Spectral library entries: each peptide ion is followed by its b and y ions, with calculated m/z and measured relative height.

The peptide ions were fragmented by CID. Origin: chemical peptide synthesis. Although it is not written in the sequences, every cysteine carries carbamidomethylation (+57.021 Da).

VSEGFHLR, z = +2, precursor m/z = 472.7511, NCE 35
[175.119,3701] (y1)
[187.108,1100] (b2)
[286.669,3401] (y4^2)
[288.203,1600] (y2)
[315.180,1100] (y5^2)
[316.150,300] (b3)
[373.172,400] (b4)
[379.701,3201] (y6^2)
[385.695,200] (b7^2)
[423.217,10000] (y7^2)
[425.262,3000] (y3)
[520.240,300] (b5)
[572.330,1300] (y4)
[629.352,5400] (y5)
[657.299,800] (b6)
[758.394,3601] (y6)
[770.383,700] (b7)
[845.426,1899] (y7)

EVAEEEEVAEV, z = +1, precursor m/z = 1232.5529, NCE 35
[429.198,290] (b4)
[558.241,724] (b5)
[687.283,1884] (b6)
[816.326,1160] (b7)
[915.394,10000] (b8)
[986.431,7681] (b9)
[1004.442,435] (y9)
[1103.510,435] (y10)
[1115.474,435] (b10)

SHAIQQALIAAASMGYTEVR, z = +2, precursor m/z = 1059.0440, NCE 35
[296.135,100] (b3)
[409.219,400] (b4)
[504.278,800] (y4)
[517.293,200] (b10^2)
[537.278,700] (b5)
[542.758,100] (y10^2)
[552.812,200] (b11^2)
[631.846,200] (b13^2)
[665.337,1000] (b6)
[667.341,1000] (y5)
[697.366,200] (b14^2)
[724.362,3201] (y6)
[725.877,800] (b15^2)
[726.879,200] (y14^2)
[736.374,2600] (b7)
[807.409,100] (b16^2)
[849.458,4199] (b8)
[854.938,400] (y16^2)
[855.403,2100] (y7)
[857.933,100] (b17^2)
[911.480,300] (y17^2)
[922.454,200] (b18^2)
[942.435,5498] (y8)
[946.999,300] (y18^2)
[962.542,7998] (b9)
[971.988,400] (b19^2)
[1013.472,6299] (y9)
[1015.528,700] (y19^2)
[1033.579,5400] (b10)
[1084.509,5698] (y10)
[1104.616,3799] (b11)
[1155.546,10000] (y11)
[1175.653,4500] (b12)
[1262.685,1400] (b13)
[1268.630,4800] (y12)
[1381.714,3701] (y13)
[1393.726,600] (b14)
[1450.747,900] (b15)
[1452.752,2500] (y14)
[1580.810,2500] (y15)
[1613.810,800] (b16)
[1708.869,2000] (y16)
[1714.858,300] (b17)
[1821.953,1200] (y17)
[1843.901,400] (b18)
[1892.990,1300] (y18)
[1942.969,700] (b19)

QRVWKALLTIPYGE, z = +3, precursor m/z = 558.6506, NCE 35
[205.082,700] (y2)
[368.145,100] (y3)
[441.769,200] (b7^2)
[465.198,4399] (y4)
[498.311,1000] (b8^2)
[548.835,800] (b9^2)
[570.315,200] (b4)
[578.282,700] (y5)
[605.377,10000] (b10^2)
[653.903,400] (b11^2)
[679.330,500] (y6)
[698.410,100] (b5)
[735.435,6499] (b12^2)
[763.946,4700] (b13^2)
[773.443,100] (y13^2)
[792.414,100] (y7)
[905.498,100] (y8)

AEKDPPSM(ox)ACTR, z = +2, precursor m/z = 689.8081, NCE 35
[201.087,200] (b2)
[276.167,100] (y2)
[329.182,300] (b3)
[371.155,100] (y6^2)
[419.681,200] (y7^2)
[436.197,700] (y3)
[444.209,5698] (b4)
[468.207,2400] (y8^2)
[472.213,100] (b9^2)
[507.234,100] (y4)
[541.262,500] (b5)
[552.228,100] (b10^2)
[589.768,1899] (y10^2)
[654.270,600] (y5)
[741.302,100] (y6)
[838.355,1000] (y7)
[935.407,10000] (y8)
[1050.434,1700] (y9)
[1178.529,200] (y10)
[1204.497,200] (b11)

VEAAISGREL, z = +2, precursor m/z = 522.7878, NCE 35
[229.118,2600] (b2)
[261.145,200] (y2)
[300.155,1700] (b3)
[337.695,200] (y6^2)
[371.193,2500] (b4)
[373.214,200] (y7^2)
[392.719,100] (b8^2)
[408.732,800] (y8^2)
[417.246,500] (y3)
[457.241,3899] (b9^2)
[473.254,400] (y9^2)
[474.267,5000] (y4)
[484.277,5498] (b5)
[561.299,10000] (y5)
[571.309,2200] (b6)
[628.330,200] (b7)
[674.383,4399] (y6)
[745.420,1899] (y7)
[784.431,1100] (b8)
[816.457,6099] (y8)
[913.474,1100] (b9)
[945.500,200] (y9)

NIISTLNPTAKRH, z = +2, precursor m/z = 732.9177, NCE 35
[228.134,1300] (b2)
[312.178,1000] (y2)
[341.218,2300] (b3)
[355.209,100] (y6^2)
[412.230,200] (y7^2)
[428.250,300] (b4)
[440.273,900] (y3)
[468.772,200] (y8^2)
[511.310,2000] (y4)
[519.296,600] (y9^2)
[529.298,600] (b5)
[562.812,3401] (y10^2)
[577.332,100] (b11^2)
[612.358,700] (y5)
[619.354,8799] (y11^2)
[642.382,900] (b6)
[655.383,3501] (b12^2)
[675.896,1500] (y12^2)
[709.410,10000] (y6)
[756.425,600] (b7)
[823.453,8599] (y7)
[853.478,100] (b8)
[936.537,3101] (y8)
[954.525,100] (b9)
[1025.563,300] (b10)
[1037.585,2400] (y9)
[1124.617,6401] (y10)
[1153.658,200] (b11)
[1237.701,2300] (y11)
[1309.759,1899] (b12)

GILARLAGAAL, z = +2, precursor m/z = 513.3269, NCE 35
[171.113,200] (b2)
[203.139,1899] (y2)
[274.176,300] (y3)
[284.197,300] (b3)
[312.713,600] (b6^2)
[331.198,2400] (y4)
[355.234,300] (b4)
[402.235,500] (y5)
[412.261,1600] (b9^2)
[428.274,1899] (y9^2)
[447.780,10000] (b10^2)
[484.816,700] (y10^2)
[624.419,700] (b6)
[671.420,700] (y7)
[695.456,6201] (b7)
[742.457,1000] (y8)
[752.478,1200] (b8)
[823.515,4299] (b9)
[855.541,800] (y9)
[894.552,1600] (b10)

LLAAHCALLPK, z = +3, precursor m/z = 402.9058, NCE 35
[227.175,1500] (b2)
[244.166,100] (y2)
[419.734,400] (y7^2)
[455.252,500] (y8^2)
[490.771,10000] (y9^2)
[547.313,1200] (y10^2)

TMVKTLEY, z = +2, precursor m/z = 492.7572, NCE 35
[182.081,3701] (y1)
[233.095,3401] (b2)
[281.157,300] (b5^2)
[311.124,300] (y2)
[332.164,800] (b3)
[376.713,300] (y6^2)
[402.220,1500] (b7^2)
[442.233,300] (y7^2)
[460.259,300] (b4)
[525.255,200] (y4)
[653.350,2100] (y5)
[674.391,900] (b6)
[752.419,10000] (y6)
[803.433,7700] (b7)
[883.459,100] (y7)

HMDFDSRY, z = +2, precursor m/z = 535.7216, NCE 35
[182.081,800] (y1)
[269.107,3201] (b2)
[338.182,100] (y2)
[367.134,200] (b6^2)
[384.134,900] (b3)
[425.214,10000] (y3)
[445.185,1700] (b7^2)
[646.229,7402] (b5)
[687.310,1500] (y5)
[802.337,6201] (y6)
[889.362,200] (b7)
[933.377,2800] (y7)

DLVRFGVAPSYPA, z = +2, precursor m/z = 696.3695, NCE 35
[350.171,300] (y3)
[429.745,200] (b8^2)
[478.272,200] (b9^2)
[484.288,800] (b4)
[534.256,5498] (y5)
[603.319,3201] (b11^2)
[605.293,8398] (y6)
[631.356,900] (b5)
[638.856,3999] (y12^2)
[651.846,4800] (b12^2)
[688.378,400] (b6)
[761.383,400] (y8)
[787.446,10000] (b7)
[858.483,7002] (b8)
[908.451,800] (y9)
[955.536,100] (b9)
[1042.568,500] (b10)
[1205.631,6499] (b11)

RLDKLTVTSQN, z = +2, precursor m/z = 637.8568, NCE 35
[261.119,1500] (y2)
[270.192,500] (b2)
[348.151,1250] (y3)
[385.219,3250] (b3)
[413.761,250] (b7^2)
[445.751,750] (y8^2)
[449.199,3250] (y4)
[464.285,1000] (b8^2)
[503.264,1000] (y9^2)
[507.801,750] (b9^2)
[513.314,2749] (b4)
[548.267,3250] (y5)
[559.806,1000] (y10^2)
[571.830,10000] (b10^2)
[626.398,3501] (b5)
[649.315,500] (y6)
[727.446,2500] (b6)
[762.399,750] (y7)
[826.515,8501] (b7)
[890.494,3250] (y8)
[927.562,3501] (b8)
[1005.521,250] (y9)
[1014.594,2000] (b9)
[1142.653,1250] (b10)

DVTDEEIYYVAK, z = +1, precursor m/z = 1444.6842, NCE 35
[480.282,2100] (y4)
[560.220,700] (b5)
[643.345,3999] (y5)
[689.262,2500] (b6)
[756.429,2100] (y6)
[802.346,3000] (b7)
[885.472,1500] (y7)
[965.410,4099] (b8)
[1014.514,3999] (y8)
[1128.473,3000] (b9)
[1129.541,10000] (y9)
[1227.542,1000] (b10)
[1230.589,300] (y10)
[1298.579,300] (b11)
[1329.657,400] (y11)